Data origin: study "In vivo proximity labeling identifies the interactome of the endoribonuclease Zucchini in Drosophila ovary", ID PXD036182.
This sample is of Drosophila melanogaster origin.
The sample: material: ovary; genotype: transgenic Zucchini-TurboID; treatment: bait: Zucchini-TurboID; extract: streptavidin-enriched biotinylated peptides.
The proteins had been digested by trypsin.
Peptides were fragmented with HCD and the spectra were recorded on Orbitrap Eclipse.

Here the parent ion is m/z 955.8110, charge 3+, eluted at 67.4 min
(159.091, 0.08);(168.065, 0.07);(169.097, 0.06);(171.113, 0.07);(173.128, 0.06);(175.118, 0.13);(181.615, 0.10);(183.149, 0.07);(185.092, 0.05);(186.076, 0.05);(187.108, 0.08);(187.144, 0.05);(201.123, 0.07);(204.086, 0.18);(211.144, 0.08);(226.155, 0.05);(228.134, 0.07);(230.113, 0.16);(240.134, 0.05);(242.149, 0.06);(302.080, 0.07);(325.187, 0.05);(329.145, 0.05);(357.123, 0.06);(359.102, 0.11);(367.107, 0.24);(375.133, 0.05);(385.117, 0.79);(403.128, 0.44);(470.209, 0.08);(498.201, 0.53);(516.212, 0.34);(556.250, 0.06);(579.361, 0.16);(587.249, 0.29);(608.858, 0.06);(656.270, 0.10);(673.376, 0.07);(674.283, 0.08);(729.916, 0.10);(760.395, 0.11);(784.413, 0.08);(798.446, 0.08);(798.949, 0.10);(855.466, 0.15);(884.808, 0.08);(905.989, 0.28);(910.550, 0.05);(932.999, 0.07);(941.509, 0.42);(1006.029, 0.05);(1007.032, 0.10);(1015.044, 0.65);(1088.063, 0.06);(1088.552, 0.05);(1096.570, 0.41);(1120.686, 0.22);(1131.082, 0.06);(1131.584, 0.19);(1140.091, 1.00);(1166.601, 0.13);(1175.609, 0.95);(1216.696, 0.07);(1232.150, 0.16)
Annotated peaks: [(1140.091, "y20²⁺"), (1175.609, "y21²⁺"), (385.117, "b4-H2O"), (1015.044, "y18²⁺"), (498.201, "b5-H2O"), (403.128, "b4"), (941.509, "y17²⁺"), (1096.570, "y19²⁺"), (516.212, "b5"), (587.249, "b6"), (905.989, "y16²⁺"), (1131.584, "y20-NH3²⁺"), (1232.150, "y22²⁺"), (855.466, "y15²⁺"), (1166.601, "y21-H2O²⁺"), (175.118, "y1"), (656.270, "b7-H2O"), (729.916, "y13²⁺"), (798.949, "y14²⁺ isotope"), (798.446, "y14²⁺"), (674.283, "b7"), (171.113, "internal AV"), (1216.696, "y11"), (673.376, "y12²⁺"), (302.080, "b3"), (932.999, "y17-NH3²⁺"), (1131.082, "y20-H2O²⁺"), (1088.063, "y19-NH3²⁺"), (608.858, "y11²⁺"), (375.133, "a4"), (1006.029, "y18-H2O²⁺")]
Matches:
* C[Pyro-carbamidomethyl]GTTLASYFATNHLESTLTLAREAVR (confidence 70%)
Precursor neutral mass: 2864.411 Da